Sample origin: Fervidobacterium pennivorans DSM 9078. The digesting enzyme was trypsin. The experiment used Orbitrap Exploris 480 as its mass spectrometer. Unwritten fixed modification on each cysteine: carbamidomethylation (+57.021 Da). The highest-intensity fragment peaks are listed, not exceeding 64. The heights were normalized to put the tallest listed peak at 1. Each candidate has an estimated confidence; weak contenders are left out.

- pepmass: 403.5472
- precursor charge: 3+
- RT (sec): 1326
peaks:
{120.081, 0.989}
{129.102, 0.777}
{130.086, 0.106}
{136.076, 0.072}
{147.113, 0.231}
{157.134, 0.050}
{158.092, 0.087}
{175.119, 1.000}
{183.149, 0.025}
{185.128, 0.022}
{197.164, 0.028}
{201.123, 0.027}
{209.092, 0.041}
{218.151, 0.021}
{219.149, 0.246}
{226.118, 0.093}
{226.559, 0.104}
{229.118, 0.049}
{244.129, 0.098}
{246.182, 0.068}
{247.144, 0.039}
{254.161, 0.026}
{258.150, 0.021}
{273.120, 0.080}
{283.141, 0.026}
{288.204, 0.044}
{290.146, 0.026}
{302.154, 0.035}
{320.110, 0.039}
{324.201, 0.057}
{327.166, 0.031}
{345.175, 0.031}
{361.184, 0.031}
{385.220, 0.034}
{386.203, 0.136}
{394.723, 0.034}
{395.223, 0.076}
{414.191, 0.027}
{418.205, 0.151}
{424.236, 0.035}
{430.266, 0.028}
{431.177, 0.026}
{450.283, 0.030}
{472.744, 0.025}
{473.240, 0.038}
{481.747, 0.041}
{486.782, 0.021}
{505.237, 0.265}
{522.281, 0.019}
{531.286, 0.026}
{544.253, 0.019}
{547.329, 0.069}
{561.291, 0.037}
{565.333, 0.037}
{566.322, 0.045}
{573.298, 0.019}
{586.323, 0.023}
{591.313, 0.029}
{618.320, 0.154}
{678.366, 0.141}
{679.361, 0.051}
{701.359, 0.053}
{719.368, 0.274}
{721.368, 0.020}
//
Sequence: FVDKTLSGGER (confidence 99%)
Precursor mass error: +0.1 ppm; Matched intensity: 57%; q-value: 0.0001; Source protein: ABC-type transport system involved in Fe-S cluster assembly, ATPase component (Ferpe_0527, H9UAX2); Position in protein: 130-140; Organism: Fervidobacterium pennivorans; Observed mass: 1207.620 Da; Order not shown by the fragments: G9-E10
Marked peaks: immonium F at 120.081, y1-NH3 at 158.092, y1 at 175.119, int(LS) at 201.123, a2 at 219.149, int(DK) at 244.129, b2 at 247.144, int(DKT-H2O) at 327.166, int(DKT) at 345.175, y3 at 361.184, y4 at 418.205, y8^2+ at 424.236, int(KTLS) at 430.266, y9-H2O^2+ at 472.744, b4-NH3 at 473.240, y9^2+ at 481.747, y5 at 505.237, y10-H2O^2+ at 522.281, y10^2+ at 531.286, b5-H2O at 573.298, b5 at 591.313, y6 at 618.320, y7-H2O at 701.359, y7 at 719.368